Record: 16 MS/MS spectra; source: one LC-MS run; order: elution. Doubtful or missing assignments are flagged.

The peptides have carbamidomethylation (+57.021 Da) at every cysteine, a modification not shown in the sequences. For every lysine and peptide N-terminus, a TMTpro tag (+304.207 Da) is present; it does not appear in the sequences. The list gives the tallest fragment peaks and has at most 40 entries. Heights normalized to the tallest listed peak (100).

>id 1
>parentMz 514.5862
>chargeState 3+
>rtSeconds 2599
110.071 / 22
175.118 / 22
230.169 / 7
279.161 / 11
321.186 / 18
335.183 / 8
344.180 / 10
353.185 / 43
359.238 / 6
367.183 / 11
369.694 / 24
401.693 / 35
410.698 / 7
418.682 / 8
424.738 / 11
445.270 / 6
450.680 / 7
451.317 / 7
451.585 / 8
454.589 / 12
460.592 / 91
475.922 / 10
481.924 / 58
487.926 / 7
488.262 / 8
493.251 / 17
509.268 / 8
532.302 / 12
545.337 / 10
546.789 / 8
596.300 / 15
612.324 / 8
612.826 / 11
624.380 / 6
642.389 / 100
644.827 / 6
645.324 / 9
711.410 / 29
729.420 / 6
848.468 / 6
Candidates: {"GM(+15.99)SHS(+79.97)PSVALR": "almost certain, 99%"}
Modified residues: oxidation on M2 and phosphorylation on S5 | Elemental formula: C55[13C]7H106N17[15N]2O22PS | Calculated mass: 1540.7394 Da | Intensity explained: 54% | Cleavages seen: 7 of 10 | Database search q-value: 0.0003
Fragment assignments:
175.12 y1 +R
359.24 y3 +AL
545.34 y5 +SV
642.39 y6 +P
509.27 b2 +GM(+15.99)
596.30 b3 +S
367.18 b4++ +H
450.68 b5++ +S(+79.97)
624.38 y6-H2O
711.41 y7-H3PO4
848.47 y8-H3PO4
424.74 y8-H3PO4++
445.27 b2-CH4SO
532.30 b3-CH4SO
401.69 b5-H3PO4++
481.92 parent-H3PO4+++
493.25 parent-CH4SO+++
110.07 Imm-H

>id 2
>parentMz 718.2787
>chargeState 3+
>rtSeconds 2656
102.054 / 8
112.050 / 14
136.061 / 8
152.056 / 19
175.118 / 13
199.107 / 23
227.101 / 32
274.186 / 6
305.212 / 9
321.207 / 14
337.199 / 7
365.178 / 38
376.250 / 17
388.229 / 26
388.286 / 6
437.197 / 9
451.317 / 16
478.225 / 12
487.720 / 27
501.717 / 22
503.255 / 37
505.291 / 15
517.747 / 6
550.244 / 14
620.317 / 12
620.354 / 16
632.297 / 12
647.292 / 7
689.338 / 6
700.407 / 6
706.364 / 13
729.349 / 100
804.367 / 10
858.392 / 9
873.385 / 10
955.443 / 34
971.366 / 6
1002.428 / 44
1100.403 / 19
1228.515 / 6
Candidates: {"AEDS(+79.97)DS(+79.97)EPEPEDNVR": "almost certain, 98%"}
Modified residues: phosphorylation on S4 and phosphorylation on S6 | Elemental formula: C74[13C]7H128N20[15N]2O42P2 | Calculated mass: 2151.8207 Da | Intensity explained: 63% | Cleavages seen: 11 of 14 | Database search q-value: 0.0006
Fragment assignments:
175.12 y1 +R
274.19 y2 +V
388.23 y3 +N
503.26 y4 +D
632.30 y5 +E
729.35 y6 +P
365.18 y6++
858.39 y7 +E
955.44 y8 +P
478.23 y8++
376.25 b1 +A
505.29 b2 +E
620.32 b3 +D
689.34 b4-H3PO4
804.37 b5-H3PO4
971.37 b6-H3PO4
1100.40 b7-H3PO4
199.11 int(EP-CO)
227.10 int(EP)
102.05 Imm-E
305.21 intact tag

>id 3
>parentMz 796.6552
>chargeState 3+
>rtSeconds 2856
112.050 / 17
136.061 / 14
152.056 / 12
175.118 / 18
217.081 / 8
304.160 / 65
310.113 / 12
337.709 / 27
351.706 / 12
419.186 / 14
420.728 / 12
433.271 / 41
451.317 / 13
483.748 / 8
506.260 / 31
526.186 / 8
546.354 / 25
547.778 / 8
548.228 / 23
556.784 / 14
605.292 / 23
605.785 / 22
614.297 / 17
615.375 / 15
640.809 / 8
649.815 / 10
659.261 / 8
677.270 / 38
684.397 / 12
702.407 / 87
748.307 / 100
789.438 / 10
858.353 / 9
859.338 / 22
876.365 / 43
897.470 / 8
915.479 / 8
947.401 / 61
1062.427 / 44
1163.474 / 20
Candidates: {"QLS(+79.97)SSS(+79.97)GNTDAQAEEDER": "more likely than not, 65%", "QLSS(+79.97)SS(+79.97)GNTDAQAEEDER": "less likely, 25%"}
Fragment assignments (best match):
175.12 y1 +R
304.16 y2 +E
419.19 y3 +D
548.23 y4 +E
677.27 y5 +E
748.31 y6 +A
876.37 y7 +Q
947.40 y8 +A
1062.43 y9 +D
1163.47 y10 +T
433.27 b1 +Q
546.35 b2 +L
659.26 y5-H2O
858.35 y7-H2O
859.34 y7-NH3
615.38 b3-H3PO4
702.41 b4-H3PO4
789.44 b5-H3PO4
217.08 int(TD)

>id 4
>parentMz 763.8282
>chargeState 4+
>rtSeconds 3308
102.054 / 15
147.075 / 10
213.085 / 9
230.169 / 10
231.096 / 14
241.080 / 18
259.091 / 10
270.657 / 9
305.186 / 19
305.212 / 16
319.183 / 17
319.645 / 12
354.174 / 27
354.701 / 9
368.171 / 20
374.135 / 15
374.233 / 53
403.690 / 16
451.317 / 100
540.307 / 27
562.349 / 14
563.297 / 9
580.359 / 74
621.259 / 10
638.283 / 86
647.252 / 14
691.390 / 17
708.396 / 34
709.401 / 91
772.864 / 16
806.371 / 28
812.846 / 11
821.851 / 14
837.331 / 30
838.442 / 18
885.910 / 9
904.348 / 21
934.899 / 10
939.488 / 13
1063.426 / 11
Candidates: {"S(+79.97)PS(+79.97)PAPQEEHSEPEM(+15.99)TEEEK": "highly likely, 90%"}
Modified residues: phosphorylation on S1, phosphorylation on S3 and oxidation on M15 | Elemental formula: C109[13C]14H194N26[15N]4O53P2S | Calculated mass: 3051.2955 Da | Intensity explained: 62% | Cleavages seen: 6 of 19 | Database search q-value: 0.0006
Fragment assignments:
451.32 y1 +K
580.36 y2 +E
709.40 y3 +E
838.44 y4 +E
939.49 y5 +T
904.35 b5
562.35 y2-H2O
691.39 y3-H2O
638.28 b3-H3PO4
806.37 b5-H3PO4
821.85 b12-H3PO4++
934.90 b14-H3PO4++
213.09 int(TE-H2O)
231.10 int(TE)
241.08 int(EE-H2O)
259.09 int(EE)
374.14 int(PEM(+15.99))
621.26 int(PQEEH)
102.05 Imm-E
305.21 intact tag

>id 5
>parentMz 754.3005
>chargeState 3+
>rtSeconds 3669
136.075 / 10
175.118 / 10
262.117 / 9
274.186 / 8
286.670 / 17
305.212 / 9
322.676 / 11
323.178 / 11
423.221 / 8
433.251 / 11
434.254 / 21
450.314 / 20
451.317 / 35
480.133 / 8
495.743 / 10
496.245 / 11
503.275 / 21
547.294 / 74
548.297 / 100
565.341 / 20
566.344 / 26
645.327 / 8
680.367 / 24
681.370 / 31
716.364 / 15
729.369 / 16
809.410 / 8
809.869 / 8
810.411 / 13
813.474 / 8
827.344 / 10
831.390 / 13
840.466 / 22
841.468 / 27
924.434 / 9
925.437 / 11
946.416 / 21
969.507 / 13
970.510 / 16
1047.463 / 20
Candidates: {"ES(+79.97)PEGS(+79.97)YTDDANQEVR": "more likely than not, 80%", "ES(+79.97)PEGSY(+79.97)TDDANQEVR": "less likely, 15%"}
Fragment assignments (best match):
175.12 y1 +R
274.19 y2 +V
645.33 y5 +NQE
716.36 y6 +A
831.39 y7 +D
946.42 y8 +D
1047.46 y9 +T
434.25 b1 +E
827.34 b4 +S(+79.97)PE
503.28 b2-H3PO4
729.37 b4-H3PO4
136.08 Imm-Y
305.21 intact tag

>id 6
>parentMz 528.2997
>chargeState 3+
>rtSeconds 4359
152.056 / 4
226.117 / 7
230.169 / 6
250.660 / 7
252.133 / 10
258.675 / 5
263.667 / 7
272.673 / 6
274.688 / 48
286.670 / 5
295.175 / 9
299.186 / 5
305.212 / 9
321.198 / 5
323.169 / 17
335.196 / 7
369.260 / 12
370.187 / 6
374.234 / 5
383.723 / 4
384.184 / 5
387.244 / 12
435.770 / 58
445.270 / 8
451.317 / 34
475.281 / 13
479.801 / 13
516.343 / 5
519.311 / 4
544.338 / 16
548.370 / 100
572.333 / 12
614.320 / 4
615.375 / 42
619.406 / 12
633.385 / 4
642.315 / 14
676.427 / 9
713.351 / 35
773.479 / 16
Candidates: {"S(+79.97)AVAPPGAPK": "almost certain, 98%"}
Modified residues: phosphorylation on S1 | Elemental formula: C56[13C]14H118N13[15N]4O21P | Calculated mass: 1581.8777 Da | Intensity explained: 75% | Cleavages seen: 7 of 9 | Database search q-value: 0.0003
Fragment assignments:
451.32 y1 +K
548.37 y2 +P
274.69 y2++
619.41 y3 +A
676.43 y4 +G
773.48 y5 +P
387.24 y5++
435.77 y6++ +P
642.32 b3 +S(+79.97)AV
713.35 b4 +A
445.27 b2-H3PO4
544.34 b3-H3PO4
615.38 b4-H3PO4
614.32 a3
226.12 int(PGA)
252.13 int(PPG)
323.17 int(APPG)
305.21 intact tag

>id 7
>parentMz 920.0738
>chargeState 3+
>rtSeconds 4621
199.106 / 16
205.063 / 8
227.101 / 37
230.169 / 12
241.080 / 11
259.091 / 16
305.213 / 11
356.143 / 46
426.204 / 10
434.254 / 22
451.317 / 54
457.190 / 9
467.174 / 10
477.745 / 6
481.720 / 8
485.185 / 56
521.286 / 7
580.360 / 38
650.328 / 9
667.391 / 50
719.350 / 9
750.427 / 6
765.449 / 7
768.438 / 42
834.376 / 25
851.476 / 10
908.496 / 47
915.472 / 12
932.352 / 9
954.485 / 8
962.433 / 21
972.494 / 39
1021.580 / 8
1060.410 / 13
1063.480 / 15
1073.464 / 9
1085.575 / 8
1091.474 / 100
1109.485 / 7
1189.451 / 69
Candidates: {"ESES(+79.97)DQEPEEEIGM(+15.99)TSEK": "highly likely, 95%"}
Modified residues: phosphorylation on S4 and oxidation on M14 | Elemental formula: C97[13C]14H179N22[15N]4O50PS | Calculated mass: 2757.2073 Da | Intensity explained: 90% | Cleavages seen: 13 of 17 | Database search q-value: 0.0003
Fragment assignments:
451.32 y1 +K
580.36 y2 +E
667.39 y3 +S
768.44 y4 +T
915.47 y5 +M(+15.99)
972.49 y6 +G
1085.58 y7 +I
434.25 b1 +E
521.29 b2 +S
650.33 b3 +E
932.35 b5 +S(+79.97)D
1060.41 b6 +Q
1189.45 b7 +E
750.43 y4-H2O
851.48 y5-CH4SO
908.50 y6-CH4SO
954.49 y6-H2O
477.75 y6-H2O++
1021.58 y7-CH4SO
719.35 b4-H3PO4
834.38 b5-H3PO4
962.43 b6-H3PO4
1091.47 b7-H3PO4
199.11 int(EP-CO)
205.06 int(GM(+15.99))
227.10 int(EP)
241.08 int(EE-H2O)
259.09 int(EE)
356.14 int(EPE)
485.19 int(EPEE)
305.21 intact tag

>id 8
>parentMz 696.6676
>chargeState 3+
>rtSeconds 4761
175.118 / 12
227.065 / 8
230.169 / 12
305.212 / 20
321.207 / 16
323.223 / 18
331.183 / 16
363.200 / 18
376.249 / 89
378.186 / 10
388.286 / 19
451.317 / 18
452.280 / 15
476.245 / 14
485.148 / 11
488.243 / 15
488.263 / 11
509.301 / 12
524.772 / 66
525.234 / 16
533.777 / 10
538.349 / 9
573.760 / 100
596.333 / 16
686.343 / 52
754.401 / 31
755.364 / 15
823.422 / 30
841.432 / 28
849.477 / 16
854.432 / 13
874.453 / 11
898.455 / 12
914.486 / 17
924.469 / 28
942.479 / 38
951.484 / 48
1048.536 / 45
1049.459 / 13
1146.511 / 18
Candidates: {"FGSTGSTPPVS(+79.97)PTPSER": "almost certain, 98%"}
Modified residues: phosphorylation on S11 | Elemental formula: C81[13C]7H140N21[15N]2O33P | Calculated mass: 2086.9897 Da | Intensity explained: 70% | Cleavages seen: 10 of 16 | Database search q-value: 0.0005
Fragment assignments:
175.12 y1 +R
488.24 y4 +PSE
686.34 y6 +PT
1049.46 y9 +PVS(+79.97)
525.23 y9++
1146.51 y10 +P
573.76 y10++
452.28 b1 +F
509.30 b2 +G
596.33 b3 +S
754.40 b5 +TG
841.43 b6 +S
942.48 b7 +T
755.36 y7-H3PO4
378.19 y7-H3PO4++
854.43 y8-H3PO4
951.48 y9-H3PO4
476.25 y9-H3PO4++
1048.54 y10-H3PO4
524.77 y10-H3PO4++
823.42 b6-H2O
924.47 b7-H2O
914.49 a7
305.21 intact tag

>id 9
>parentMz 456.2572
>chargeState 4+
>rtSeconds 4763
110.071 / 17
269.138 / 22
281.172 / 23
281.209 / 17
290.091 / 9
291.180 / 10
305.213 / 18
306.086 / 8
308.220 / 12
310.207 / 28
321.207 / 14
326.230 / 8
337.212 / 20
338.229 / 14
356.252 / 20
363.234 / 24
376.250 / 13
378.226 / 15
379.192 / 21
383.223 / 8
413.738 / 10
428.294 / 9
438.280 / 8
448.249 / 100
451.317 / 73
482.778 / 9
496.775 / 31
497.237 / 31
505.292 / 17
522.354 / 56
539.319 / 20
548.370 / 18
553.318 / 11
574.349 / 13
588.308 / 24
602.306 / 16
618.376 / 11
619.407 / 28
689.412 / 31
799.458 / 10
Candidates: {"AELAHS(+79.97)PLPAK": "almost certain, 99%"}
Modified residues: phosphorylation on S6 | Elemental formula: C67[13C]14H135N16[15N]4O24P | Calculated mass: 1821.0047 Da | Intensity explained: 58% | Cleavages seen: 9 of 10 | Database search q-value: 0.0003
Fragment assignments:
451.32 y1 +K
522.35 y2 +A
619.41 y3 +P
310.21 y3++
376.25 b1 +A
505.29 b2 +E
618.38 b3 +L
689.41 b4 +A
413.74 b5++ +H
497.24 b6++ +S(+79.97)
602.31 b8++ +PL
448.25 b6-H3PO4++
496.78 b7-H3PO4++
553.32 b8-H3PO4++
110.07 Imm-H
305.21 intact tag

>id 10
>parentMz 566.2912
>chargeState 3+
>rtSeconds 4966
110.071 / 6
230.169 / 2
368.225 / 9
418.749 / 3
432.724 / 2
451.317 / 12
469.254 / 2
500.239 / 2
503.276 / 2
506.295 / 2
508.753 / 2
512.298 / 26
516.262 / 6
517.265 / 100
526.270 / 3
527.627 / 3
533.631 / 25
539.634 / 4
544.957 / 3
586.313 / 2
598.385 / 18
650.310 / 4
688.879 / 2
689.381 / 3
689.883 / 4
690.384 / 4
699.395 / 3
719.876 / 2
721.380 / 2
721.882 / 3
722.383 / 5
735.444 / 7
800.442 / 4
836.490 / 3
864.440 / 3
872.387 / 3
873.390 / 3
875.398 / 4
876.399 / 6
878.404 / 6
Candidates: {"ES(+79.97)M(+15.99)ITHFK": "highly likely, 95%"}
Modified residues: phosphorylation on S2 and oxidation on M3 | Elemental formula: C60[13C]14H120N13[15N]4O23PS | Calculated mass: 1695.8552 Da | Intensity explained: 31% | Cleavages seen: 4 of 7 | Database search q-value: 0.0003
Fragment assignments:
451.32 y1 +K
598.39 y2 +F
735.44 y3 +H
368.23 y3++
836.49 y4 +T
418.75 y4++
503.28 b2-H3PO4
650.31 b3-H3PO4
864.44 b5-H3PO4
533.63 parent-H3PO4+++
544.96 parent-CH4SO+++
110.07 Imm-H

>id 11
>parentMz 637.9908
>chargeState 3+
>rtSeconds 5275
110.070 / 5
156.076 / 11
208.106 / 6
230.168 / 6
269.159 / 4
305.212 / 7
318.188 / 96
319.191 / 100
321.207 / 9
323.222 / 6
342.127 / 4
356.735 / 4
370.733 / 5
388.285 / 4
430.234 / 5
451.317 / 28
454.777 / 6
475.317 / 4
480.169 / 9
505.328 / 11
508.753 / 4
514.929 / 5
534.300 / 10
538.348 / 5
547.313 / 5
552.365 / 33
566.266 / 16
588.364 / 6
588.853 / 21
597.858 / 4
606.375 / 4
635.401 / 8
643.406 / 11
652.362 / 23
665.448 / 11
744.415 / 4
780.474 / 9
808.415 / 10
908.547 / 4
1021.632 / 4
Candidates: {"SLM(+15.99)SS(+79.97)PEDLTK": "more likely than not, 80%", "SLM(+15.99)S(+79.97)SPEDLTK": "less likely, 15%"}
Fragment assignments (best match):
451.32 y1 +K
552.37 y2 +T
665.45 y3 +L
780.47 y4 +D
505.33 b2 +SL
652.36 b3 +M(+15.99)
588.36 b3-CH4SO
808.42 b5-H3PO4
342.13 int(PED)
305.21 intact tag

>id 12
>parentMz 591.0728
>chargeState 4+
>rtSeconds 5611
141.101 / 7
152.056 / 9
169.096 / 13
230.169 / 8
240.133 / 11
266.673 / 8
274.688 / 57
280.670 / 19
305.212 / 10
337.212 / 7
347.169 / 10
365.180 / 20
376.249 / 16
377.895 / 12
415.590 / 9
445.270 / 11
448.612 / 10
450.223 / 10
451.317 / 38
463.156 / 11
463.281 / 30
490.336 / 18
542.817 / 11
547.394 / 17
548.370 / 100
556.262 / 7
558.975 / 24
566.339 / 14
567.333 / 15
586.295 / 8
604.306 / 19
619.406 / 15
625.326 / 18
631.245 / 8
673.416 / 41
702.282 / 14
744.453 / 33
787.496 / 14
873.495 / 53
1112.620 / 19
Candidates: {"ASPLAEPAAPPST(+79.97)PAAPK": "more likely than not, 70%", "ASPLAEPAAPPS(+79.97)TPAAPK": "less likely, 30%"}
Fragment assignments (best match):
451.32 y1 +K
548.37 y2 +P
274.69 y2++
619.41 y3 +A
787.50 y5 +PA
625.33 y9++
376.25 b1 +A
463.28 b2 +S
673.42 b4 +PL
744.45 b5 +A
873.50 b6 +E
1112.62 b9 +PAA
337.21 y4-NH3++
445.27 b2-H2O
141.10 int(PA-CO)
169.10 int(PA)
240.13 int(PAA)
463.16 int(PPST(+79.97))
631.25 int(PPST(+79.97)PA)
305.21 intact tag

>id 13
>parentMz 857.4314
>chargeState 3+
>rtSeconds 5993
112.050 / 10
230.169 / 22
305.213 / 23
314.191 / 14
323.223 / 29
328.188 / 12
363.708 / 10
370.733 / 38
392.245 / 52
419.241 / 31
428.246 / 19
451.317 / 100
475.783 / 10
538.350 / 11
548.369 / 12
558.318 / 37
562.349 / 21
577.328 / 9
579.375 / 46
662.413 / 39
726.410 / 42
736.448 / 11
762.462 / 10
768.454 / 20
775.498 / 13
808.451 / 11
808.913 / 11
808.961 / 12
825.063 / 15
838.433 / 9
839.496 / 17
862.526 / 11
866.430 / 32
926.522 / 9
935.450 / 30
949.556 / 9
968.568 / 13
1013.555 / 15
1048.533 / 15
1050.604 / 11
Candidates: {"SPS(+79.97)PISISSSETSSIM(+15.99)QK": "almost certain, 98%"}
Modified residues: phosphorylation on S3 and oxidation on M16 | Elemental formula: C93[13C]14H183N22[15N]4O41PS | Calculated mass: 2569.2843 Da | Intensity explained: 67% | Cleavages seen: 8 of 17 | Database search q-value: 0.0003
Fragment assignments:
451.32 y1 +K
579.38 y2 +Q
726.41 y3 +M(+15.99)
363.71 y3++
839.50 y4 +I
926.52 y5 +S
1013.56 y6 +S
392.25 b1 +S
866.43 b5
562.35 y2-NH3
662.41 y3-CH4SO
775.50 y4-CH4SO
862.53 y5-CH4SO
949.56 y6-CH4SO
1050.60 y7-CH4SO
558.32 b3-H3PO4
768.45 b5-H3PO4
935.45 b6-H2O
968.57 b7-H3PO4
1048.53 b7-H2O
838.43 a5
305.21 intact tag

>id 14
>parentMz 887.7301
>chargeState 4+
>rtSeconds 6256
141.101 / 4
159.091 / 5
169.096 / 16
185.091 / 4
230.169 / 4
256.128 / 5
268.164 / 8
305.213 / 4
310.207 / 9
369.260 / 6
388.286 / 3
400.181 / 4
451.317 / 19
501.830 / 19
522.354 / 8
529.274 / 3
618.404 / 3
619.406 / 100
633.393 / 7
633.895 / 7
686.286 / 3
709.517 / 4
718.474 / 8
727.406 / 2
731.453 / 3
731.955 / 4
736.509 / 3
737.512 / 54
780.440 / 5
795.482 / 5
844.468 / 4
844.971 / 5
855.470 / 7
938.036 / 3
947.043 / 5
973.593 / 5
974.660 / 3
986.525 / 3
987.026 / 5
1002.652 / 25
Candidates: {"KPPAPPS(+79.97)PVQSQSPSTNWSPAVPAK": "highly likely, 90%"}
Modified residues: phosphorylation on S7 | Elemental formula: C139[13C]21H255N34[15N]6O47P | Calculated mass: 3546.9058 Da | Intensity explained: 91% | Cleavages seen: 9 of 24 | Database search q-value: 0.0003
Fragment assignments:
451.32 y1 +K
522.35 y2 +A
619.41 y3 +P
310.21 y3++
718.47 y4 +V
973.59 y7 +SPA
737.51 b1 +K
369.26 b1++
1002.65 b4 +PPA
501.83 b4++
780.44 b9++
844.47 b10++ +Q
633.39 b7-H3PO4++
731.45 b9-H3PO4++
795.48 b10-H3PO4++
986.53 b13-H2O++
987.03 b13-NH3++
709.52 a1
974.66 a4
141.10 int(PA-CO)
169.10 int(PA)
185.09 int(SP)
256.13 int(SPA)
268.16 int(PAV)
400.18 int(SQSP)
686.29 int(PPS(+79.97)PVQ)
159.09 Imm-W
305.21 intact tag
633.90 b7-H3PO4++ M+1
731.96 b9-H3PO4++ M+1
844.97 b10++ M+1

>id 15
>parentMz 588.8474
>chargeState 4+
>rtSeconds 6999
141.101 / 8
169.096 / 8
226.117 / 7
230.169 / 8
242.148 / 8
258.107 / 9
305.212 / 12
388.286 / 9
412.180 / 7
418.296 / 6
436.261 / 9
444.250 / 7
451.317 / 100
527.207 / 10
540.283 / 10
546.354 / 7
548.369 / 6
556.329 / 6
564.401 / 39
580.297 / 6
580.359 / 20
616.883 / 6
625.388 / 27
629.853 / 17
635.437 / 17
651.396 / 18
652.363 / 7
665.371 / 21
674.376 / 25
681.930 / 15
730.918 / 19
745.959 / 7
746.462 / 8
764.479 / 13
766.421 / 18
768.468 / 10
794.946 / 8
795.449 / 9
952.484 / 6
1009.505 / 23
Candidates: {"KIS(+79.97)GTTALQEALK": "about even, 40%", "KISGT(+79.97)TALQEALK": "less likely, 30%", "KISGTT(+79.97)ALQEALK": "less likely, 25%"}
Fragment assignments (best match):
451.32 y1 +K
564.40 y2 +L
635.44 y3 +A
764.48 y4 +E
674.38 b7++
730.92 b8++ +L
794.95 b9++ +Q
746.46 y4-H2O
629.85 b6-H2O++
625.39 b7-H3PO4++
665.37 b7-H2O++
681.93 b8-H3PO4++
745.96 b9-H3PO4++
242.15 int(LQ)
258.11 int(QE)
305.21 intact tag
795.45 b9++ M+1

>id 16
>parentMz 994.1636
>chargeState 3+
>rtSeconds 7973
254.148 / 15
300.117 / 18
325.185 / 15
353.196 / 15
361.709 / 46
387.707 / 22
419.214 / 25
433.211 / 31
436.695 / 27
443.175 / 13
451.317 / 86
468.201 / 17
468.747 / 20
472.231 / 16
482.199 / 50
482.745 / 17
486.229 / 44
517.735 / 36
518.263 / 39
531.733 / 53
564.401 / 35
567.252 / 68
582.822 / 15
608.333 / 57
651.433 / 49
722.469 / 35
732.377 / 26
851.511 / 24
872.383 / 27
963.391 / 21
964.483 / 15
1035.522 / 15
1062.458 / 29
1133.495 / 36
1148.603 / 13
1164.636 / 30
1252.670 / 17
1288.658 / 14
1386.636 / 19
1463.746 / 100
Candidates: {"AYS(+79.97)PCVALASIPDSPSEEASIK": "highly likely, 95%"}
Modified residues: phosphorylation on S3 | Elemental formula: C115[13C]14H209N26[15N]4O45PS | Calculated mass: 2979.4798 Da | Intensity explained: 51% | Cleavages seen: 10 of 21 | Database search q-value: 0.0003
Fragment assignments:
451.32 y1 +K
564.40 y2 +I
651.43 y3 +S
722.47 y4 +A
851.51 y5 +E
1164.64 y8 +PSE
582.82 y8++
1463.75 y11 +PDS
732.38 y11++
963.39 b5
1062.46 b6 +V
1133.50 b7 +A
608.33 b3-H3PO4
964.48 b6-H3PO4
1035.52 b7-H3PO4
1148.60 b8-H3PO4
1386.64 b10-H2O
300.12 int(PDS)
443.18 int(PSEE)

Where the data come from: Proteins were digested with trypsin. Acquired with HCD fragmentation.